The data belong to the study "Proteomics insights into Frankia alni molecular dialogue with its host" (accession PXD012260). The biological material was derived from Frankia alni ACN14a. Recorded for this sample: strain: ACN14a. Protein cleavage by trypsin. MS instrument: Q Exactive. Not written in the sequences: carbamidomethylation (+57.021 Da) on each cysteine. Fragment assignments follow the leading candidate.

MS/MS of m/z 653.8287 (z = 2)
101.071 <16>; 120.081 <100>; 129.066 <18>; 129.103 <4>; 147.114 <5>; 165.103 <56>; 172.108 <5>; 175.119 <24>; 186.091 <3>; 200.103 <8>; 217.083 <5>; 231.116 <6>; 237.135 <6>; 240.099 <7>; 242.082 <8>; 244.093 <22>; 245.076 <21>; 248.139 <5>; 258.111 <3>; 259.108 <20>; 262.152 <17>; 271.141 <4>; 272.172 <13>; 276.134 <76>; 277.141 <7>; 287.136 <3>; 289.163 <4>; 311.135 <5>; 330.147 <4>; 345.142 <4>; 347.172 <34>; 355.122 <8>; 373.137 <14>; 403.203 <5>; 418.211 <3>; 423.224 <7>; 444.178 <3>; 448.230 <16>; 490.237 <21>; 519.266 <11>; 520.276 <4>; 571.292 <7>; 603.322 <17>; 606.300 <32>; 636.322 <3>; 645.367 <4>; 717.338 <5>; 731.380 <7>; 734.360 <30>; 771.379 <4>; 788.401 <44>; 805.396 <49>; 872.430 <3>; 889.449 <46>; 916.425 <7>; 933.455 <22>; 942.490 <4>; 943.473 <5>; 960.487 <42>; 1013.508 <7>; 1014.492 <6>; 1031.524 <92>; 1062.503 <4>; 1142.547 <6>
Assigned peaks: y1 +R = 175.12 | y2 +N = 289.16 | y3 +N = 403.20 | y4 +S = 490.24 | y5 +L = 603.32 | y6 +Q = 731.38 | y7 +G = 788.40 | y8 +T = 889.45 | y9 +A = 960.49 | y10 +A = 1031.52 | b2 +FQ = 276.13 | b3 +A = 347.17 | b4 +A = 418.21 | y7-NH3 = 771.38 | y8-NH3 = 872.43 | y10-H2O = 1013.51 | y10-NH3 = 1014.49 | y11-NH3 = 1142.55 | y11-H2O²⁺ = 571.29 | b2-NH3 = 259.11 | b3-NH3 = 330.15 | a2 = 248.14 | QA-CO internal = 172.11 | QA internal = 200.10 | QAA internal = 271.14 | TGQ internal = 287.14 | immonium Q = 101.07 | immonium F = 120.08
Top candidate: FQAATGQLSNNR
Confidence: 0.99
Molecular formula: C54H87N19O19; Calculated monoisotopic mass: 1305.6426 Da; Explained intensity: 58%; Bonds covered: 10 of 11; Measured neutral mass: 1305.643 Da; Order not fixed by the main ion series: F1-Q2